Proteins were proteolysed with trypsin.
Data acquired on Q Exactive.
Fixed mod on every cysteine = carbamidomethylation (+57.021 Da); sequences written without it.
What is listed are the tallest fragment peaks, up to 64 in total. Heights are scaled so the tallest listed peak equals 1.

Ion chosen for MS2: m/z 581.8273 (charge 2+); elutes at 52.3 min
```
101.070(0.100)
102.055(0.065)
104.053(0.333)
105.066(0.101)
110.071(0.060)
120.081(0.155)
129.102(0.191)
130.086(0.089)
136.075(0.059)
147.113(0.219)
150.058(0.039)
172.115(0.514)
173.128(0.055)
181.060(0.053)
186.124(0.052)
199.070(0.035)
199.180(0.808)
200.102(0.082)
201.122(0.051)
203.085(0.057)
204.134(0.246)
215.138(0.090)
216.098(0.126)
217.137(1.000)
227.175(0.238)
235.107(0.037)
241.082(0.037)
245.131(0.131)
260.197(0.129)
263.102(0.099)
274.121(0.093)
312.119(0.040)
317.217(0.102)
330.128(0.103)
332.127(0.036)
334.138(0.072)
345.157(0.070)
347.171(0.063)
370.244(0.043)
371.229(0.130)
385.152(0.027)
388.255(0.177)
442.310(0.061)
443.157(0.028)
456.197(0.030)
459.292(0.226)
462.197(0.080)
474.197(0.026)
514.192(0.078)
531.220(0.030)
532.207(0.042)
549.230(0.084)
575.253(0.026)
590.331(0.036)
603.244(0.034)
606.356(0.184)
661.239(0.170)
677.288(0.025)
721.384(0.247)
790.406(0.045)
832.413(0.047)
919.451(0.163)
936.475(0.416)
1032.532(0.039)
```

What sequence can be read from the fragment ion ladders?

The precursor's neutral mass is 1161.640 Da, given m/z 581.8273 and charge 2+.

y ions: C-terminus first, starting mass water plus a proton (19.018):
y1 147.113: +128.095 = K
y2 260.197: +113.084 = L/I
y3 388.255: +128.058 = Q
y4 459.292: +71.037 = A
y5 606.356: +147.064 = F
y6 721.384: +115.028 = D
y8 936.475: +215.091 = possibly N + T, or Q + S (order not shown)
Last y ion to whole peptide (MH+): 226.17 = maybe L/I + L/I

Result: [226.17][215.091]DFAQLK, incomplete where a mass is shown. Read L as L or I.

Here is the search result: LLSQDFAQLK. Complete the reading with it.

The gap of 226.17 is LL, calculated 226.168.
The gap of 215.091 is SQ, calculated 215.091.
Total: 1161.639 Da calculated, 1161.640 Da from the precursor.

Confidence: very high, 99%
Assignments:
| m/z | ion |
|---|---|
| 199.180 | a2 |
| 936.475 | y8 |
| 721.384 | y6 |
| 227.175 | b2 |
| 459.292 | y4 |
| 147.113 | y1 |
| 129.102 | y1-H2O |
| 606.356 | y5 |
| 388.255 | y3 |
| 919.451 | y8-NH3 |
| 120.081 | immonium F |
| 371.229 | y3-NH3 |
| 260.197 | y2 |
| 101.070 | immonium Q |
| 130.086 | y1-NH3 |
| 462.197 | int. QDFA |
| 334.138 | int. DFA |
| 347.171 | int. FAQ |
| 832.413 | y7-NH3 |
| 370.244 | y3-H2O |
| 1032.532 | y9-NH3 |